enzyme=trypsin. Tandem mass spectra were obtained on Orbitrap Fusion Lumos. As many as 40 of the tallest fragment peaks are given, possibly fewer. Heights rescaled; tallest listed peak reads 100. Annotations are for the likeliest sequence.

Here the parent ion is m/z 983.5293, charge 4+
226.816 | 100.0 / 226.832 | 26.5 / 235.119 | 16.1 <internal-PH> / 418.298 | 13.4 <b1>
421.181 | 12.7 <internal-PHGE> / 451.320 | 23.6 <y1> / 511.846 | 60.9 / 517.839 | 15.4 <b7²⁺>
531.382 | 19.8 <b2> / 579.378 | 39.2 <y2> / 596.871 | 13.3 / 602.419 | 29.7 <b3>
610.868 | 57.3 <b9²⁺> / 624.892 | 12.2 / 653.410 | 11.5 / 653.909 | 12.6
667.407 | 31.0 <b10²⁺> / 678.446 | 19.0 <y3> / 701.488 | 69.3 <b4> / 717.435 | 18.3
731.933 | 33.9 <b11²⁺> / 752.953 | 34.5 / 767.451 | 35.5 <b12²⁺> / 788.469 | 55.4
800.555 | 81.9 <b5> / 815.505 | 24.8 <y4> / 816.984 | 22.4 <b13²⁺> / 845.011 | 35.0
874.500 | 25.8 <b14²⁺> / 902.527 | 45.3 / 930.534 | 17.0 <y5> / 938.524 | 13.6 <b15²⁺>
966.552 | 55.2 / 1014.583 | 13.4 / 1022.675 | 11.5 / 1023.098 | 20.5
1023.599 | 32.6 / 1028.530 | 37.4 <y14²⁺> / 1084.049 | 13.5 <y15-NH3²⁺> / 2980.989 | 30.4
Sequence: (tmtpro)-ILAVVPHGEIEAVDQPWTNWQEALDHVQK(tmtpro)
Estimated confidence: 0.99
Monoisotopic mass: 3930.0925 Da
Explained intensity: 53%
Cleavages seen: 18 of 28
Neutral mass: 3930.088 Da
Order not shown by the fragments: P6-H7, G8-E9, P16-L24